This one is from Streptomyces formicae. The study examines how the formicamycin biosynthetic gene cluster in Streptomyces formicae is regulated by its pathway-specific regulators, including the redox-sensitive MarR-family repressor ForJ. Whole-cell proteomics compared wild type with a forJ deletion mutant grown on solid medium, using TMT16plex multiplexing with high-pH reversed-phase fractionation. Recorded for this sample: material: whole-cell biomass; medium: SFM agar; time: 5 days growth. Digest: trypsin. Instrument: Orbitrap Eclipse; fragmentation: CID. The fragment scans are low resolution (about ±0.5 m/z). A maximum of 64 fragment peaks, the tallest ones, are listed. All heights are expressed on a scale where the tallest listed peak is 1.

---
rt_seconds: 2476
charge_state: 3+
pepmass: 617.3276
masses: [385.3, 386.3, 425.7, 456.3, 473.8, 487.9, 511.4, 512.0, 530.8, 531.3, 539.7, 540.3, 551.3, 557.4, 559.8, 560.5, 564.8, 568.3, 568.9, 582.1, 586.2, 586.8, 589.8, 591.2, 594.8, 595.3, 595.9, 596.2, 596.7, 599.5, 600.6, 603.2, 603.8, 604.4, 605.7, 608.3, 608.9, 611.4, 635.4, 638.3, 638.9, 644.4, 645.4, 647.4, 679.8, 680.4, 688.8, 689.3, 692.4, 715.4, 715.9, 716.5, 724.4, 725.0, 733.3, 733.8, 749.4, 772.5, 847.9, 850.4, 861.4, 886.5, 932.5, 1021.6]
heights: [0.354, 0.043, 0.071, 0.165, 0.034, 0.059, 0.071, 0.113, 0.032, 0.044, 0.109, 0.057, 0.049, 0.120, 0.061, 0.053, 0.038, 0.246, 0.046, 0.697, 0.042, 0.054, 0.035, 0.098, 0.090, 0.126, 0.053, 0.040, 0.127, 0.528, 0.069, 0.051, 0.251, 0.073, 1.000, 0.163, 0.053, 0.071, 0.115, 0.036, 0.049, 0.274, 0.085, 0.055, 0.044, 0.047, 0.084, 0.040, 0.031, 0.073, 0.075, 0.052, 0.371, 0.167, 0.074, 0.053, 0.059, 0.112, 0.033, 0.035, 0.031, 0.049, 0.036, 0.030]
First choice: [TMTpro]-ASTANTNNGASTAPLR - firm
Modified residues: a TMTpro tag on the N-terminus; Formula: C69[13C]7H129N23[15N]2O28; Monoisotopic mass: 1848.9614 Da; Precursor mass error: -0.3 ppm; Backbone bonds with an ion: 10 of 15; Protein: DNA-directed RNA polymerase subunit beta (rpoB, A0A291QE99); Taxon: Streptomyces formicae; Neutral mass: 1848.961 Da; Cleavage: one end was not made by the enzyme
Identified fragments:
y3	385.3
y3 iso1	386.3
y4	456.3
b8^2+	539.7
y11^2+	551.3
y5	557.4
b9^2+	568.3
b10-H2O^2+	594.8
y12-H2O^2+	599.5
b10^2+	603.8
y12^2+	608.3
b4	635.4
y6	644.4
y6 iso1	645.4
b11^2+	647.4
b12-H2O^2+	688.8
y7	715.4
b13-H2O^2+	724.4
b5	749.4
y8	772.5
b6	850.4
y9	886.5